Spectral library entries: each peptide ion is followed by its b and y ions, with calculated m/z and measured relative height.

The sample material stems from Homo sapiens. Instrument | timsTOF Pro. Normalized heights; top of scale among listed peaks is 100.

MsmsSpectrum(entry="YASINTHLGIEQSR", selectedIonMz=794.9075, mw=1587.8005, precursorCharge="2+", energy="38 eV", msms=[(262.151, 50, "y2"), (322.140, 66, "b3"), (390.210, 100, "y3"), (519.252, 88, "y4"), (632.336, 86, "y5"), (689.358, 97, "y6"), (787.373, 39, "b7"), (802.442, 81, "y7"), (900.457, 27, "b8"), (939.501, 50, "y8"), (957.479, 47, "b9"), (1040.548, 33, "y9"), (1070.563, 27, "b10"), (1154.591, 49, "y10"), (1199.605, 39, "b11"), (1267.675, 49, "y11")])

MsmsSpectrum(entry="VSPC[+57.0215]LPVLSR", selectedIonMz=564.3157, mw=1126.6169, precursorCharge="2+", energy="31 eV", msms=[(571.356, 62, "y5"), (684.440, 100, "y6"), (844.471, 76, "y7"), (941.524, 64, "y8"), (1028.556, 55, "y9")])

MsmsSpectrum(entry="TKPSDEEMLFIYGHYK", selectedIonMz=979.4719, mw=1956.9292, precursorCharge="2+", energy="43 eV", msms=[(310.176, 59, "y2"), (447.235, 38, "y3"), (504.257, 100, "y4"), (658.304, 25, "b6"), (667.320, 81, "y5"), (780.404, 70, "y6"), (918.387, 55, "b8"), (927.472, 62, "y7"), (1031.471, 69, "b9"), (1040.556, 48, "y8")])

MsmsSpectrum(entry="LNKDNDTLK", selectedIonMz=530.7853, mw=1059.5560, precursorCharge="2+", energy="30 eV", msms=[(471.256, 63, "b4"), (476.271, 31, "y4"), (590.314, 82, "y5"), (705.341, 26, "y6"), (801.374, 51, "b7"), (833.436, 100, "y7"), (914.458, 35, "b8"), (947.479, 33, "y8")])

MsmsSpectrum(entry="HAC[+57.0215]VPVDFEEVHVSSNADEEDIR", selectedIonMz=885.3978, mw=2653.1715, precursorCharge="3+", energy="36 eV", msms=[(288.203, 87, "y2"), (369.134, 100, "b3"), (760.354, 83, "b13^2"), (779.350, 46, "b7"), (1135.486, 66, "y10"), (1184.504, 42, "b10"), (1223.545, 69, "y21^2"), (1234.555, 32, "y11"), (1371.614, 47, "y12")])

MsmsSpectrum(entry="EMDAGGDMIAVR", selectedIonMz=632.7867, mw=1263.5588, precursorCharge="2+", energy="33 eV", msms=[(274.187, 23, "y2"), (345.224, 24, "y3"), (376.117, 26, "b3"), (458.309, 22, "y4"), (589.349, 20, "y5"), (704.376, 26, "y6"), (761.397, 47, "y7"), (807.265, 22, "b8"), (818.419, 100, "y8"), (889.456, 46, "y9"), (1004.483, 16, "y10"), (1135.523, 16, "y11")])